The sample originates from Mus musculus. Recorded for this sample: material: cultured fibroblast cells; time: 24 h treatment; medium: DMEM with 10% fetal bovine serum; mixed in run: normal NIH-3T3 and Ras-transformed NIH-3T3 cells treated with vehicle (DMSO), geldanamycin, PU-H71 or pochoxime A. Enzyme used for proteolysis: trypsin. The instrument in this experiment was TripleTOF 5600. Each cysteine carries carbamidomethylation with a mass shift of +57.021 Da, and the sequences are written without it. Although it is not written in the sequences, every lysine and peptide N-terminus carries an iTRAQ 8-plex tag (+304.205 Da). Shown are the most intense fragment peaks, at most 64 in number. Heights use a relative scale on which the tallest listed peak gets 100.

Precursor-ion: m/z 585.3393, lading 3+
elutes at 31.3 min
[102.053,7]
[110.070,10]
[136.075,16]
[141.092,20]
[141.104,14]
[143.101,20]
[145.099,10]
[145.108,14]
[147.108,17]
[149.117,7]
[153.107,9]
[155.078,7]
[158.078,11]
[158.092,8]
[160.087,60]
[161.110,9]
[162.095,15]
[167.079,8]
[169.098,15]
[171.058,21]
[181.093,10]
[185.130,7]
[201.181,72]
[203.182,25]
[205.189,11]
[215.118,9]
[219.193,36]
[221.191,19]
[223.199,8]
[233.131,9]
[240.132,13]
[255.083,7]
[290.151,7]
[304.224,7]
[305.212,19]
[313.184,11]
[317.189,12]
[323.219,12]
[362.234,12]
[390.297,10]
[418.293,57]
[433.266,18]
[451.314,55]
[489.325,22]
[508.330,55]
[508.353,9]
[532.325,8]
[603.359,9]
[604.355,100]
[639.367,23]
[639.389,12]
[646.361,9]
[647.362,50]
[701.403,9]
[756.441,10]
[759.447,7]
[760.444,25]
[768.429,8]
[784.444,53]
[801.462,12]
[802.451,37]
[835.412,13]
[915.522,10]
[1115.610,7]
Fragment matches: 451.314 is y_1 +K; 508.330 is y_2 +G; 639.367 is y_3 +M; 768.429 is y_4 +E; 418.293 is b_1 +I; 489.325 is b_2 +A; 604.355 is b_3 +D; 701.403 is b_4 +P; 802.451 is b_5 +T; 915.522 is b_6 +L; 1115.610 is b_8 +AE; 784.444 is b_5-H2O; 390.297 is a_1; 102.053 is E immonium; 305.212 is tag ion
Peptide candidates:
  IADPTLAEMGK (prob. 0.90)
Modified residues: only the fixed ones
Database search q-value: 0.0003
Source protein: Pyridoxal-dependent decarboxylase domain-containing protein 1 (Pdxdc1, Q99K01)
Species: Mus musculus